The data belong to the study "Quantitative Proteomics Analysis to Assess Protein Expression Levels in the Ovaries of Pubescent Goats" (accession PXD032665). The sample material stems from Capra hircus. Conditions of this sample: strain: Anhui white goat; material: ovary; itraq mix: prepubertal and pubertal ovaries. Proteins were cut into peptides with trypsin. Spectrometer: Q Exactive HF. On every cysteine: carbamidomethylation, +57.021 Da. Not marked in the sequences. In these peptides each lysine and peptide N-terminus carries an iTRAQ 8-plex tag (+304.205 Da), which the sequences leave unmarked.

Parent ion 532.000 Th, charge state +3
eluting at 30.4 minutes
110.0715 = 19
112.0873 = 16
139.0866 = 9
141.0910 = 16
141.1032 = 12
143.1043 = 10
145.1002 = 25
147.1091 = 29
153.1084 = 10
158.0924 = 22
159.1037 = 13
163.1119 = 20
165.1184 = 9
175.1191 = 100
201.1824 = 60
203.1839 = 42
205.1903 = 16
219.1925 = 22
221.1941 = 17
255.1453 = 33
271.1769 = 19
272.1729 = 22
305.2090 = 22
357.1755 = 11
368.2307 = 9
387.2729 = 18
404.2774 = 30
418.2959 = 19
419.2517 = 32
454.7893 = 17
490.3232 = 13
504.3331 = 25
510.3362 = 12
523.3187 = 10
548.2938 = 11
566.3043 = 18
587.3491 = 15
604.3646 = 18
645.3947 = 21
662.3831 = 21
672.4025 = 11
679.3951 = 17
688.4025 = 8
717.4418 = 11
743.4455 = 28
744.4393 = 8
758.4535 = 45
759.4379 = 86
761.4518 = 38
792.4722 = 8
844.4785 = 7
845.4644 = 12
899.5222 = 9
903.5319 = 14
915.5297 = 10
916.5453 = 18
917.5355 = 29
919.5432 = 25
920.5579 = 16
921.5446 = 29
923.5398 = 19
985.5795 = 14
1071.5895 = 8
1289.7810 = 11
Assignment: NKGVAEVLR
Confidence: very high, 99%
Mods: only the fixed ones | Chemical formula: C56[13C]14H124N20[15N]2O19 | Theoretical neutral mass: 1592.9823 Da | Cleavages seen: 6 of 8 | Neutral mass: 1592.978 Da
Peak annotations: {"y1": 175.1191, "y3": 387.2729, "y5": 587.3491, "y7": 743.4455, "b1": 419.2517, "b3²⁺": 454.7893, "b4²⁺": 504.3331, "b6²⁺": 604.3646, "y1-NH3": 158.0924, "y2-NH3": 271.1769, "b7-NH3": 1289.7810, "b7-NH3²⁺": 645.3947, "int GVAE": 357.1755, "immonium R-NH3": 112.0873}